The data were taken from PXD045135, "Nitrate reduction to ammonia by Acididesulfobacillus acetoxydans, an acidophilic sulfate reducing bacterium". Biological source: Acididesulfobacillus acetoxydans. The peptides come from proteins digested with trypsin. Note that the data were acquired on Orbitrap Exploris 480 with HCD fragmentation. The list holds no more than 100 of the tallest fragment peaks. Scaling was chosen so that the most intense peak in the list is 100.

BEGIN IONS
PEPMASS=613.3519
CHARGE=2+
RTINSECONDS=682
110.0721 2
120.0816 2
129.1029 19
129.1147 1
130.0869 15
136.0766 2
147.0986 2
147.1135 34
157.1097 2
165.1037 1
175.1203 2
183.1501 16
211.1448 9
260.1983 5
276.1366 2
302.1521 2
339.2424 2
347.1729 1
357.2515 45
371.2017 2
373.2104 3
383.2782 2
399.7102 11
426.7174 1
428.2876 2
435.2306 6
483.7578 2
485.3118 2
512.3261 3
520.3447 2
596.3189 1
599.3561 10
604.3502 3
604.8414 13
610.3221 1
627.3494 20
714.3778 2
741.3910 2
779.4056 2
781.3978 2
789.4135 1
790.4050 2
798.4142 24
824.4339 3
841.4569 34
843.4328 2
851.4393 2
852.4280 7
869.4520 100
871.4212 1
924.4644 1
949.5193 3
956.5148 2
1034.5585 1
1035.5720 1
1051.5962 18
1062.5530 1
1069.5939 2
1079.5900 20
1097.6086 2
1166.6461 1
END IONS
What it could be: {"RILEDNGAPIK": "confident, 99%"}
Chemical formula: C53H92N16O17
Monoisotopic mass: 1224.6826 Da
Mass error: +5.4 ppm
Share of listed intensity explained: 91%
Bond coverage: 10 of 10
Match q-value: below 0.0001
Protein: Pyruvate kinase (DEACI_2592, A0A8S0WZE6)
Matched peaks: 147.1135 -> y1, 260.1983 -> y2, 357.2515 -> y3, 428.2876 -> y4, 485.3118 -> y5, 599.3561 -> y6, 714.3778 -> y7, 843.4328 -> y8, 956.5148 -> y9, 1069.5939 -> y10, 383.2782 -> b3, 512.3261 -> b4, 627.3494 -> b5, 741.3910 -> b6, 371.2017 -> b6^2, 798.4142 -> b7, 399.7102 -> b7^2, 869.4520 -> b8, 435.2306 -> b8^2, 483.7578 -> b9^2, 1079.5900 -> b10, 129.1029 -> y1-18, 130.0869 -> y1-17, 339.2424 -> y3-18, 1051.5962 -> y10-18, 610.3221 -> b5-17, 781.3978 -> b7-17, 851.4393 -> b8-18, 852.4280 -> b8-17, 426.7174 -> b8-17^2, 1062.5530 -> b10-17, 129.1147 -> a1, 841.4569 -> a8, 604.3502 -> precursor-18^2, 604.8414 -> precursor-17^2, 183.1501 -> internal PI-28, 211.1448 -> internal PI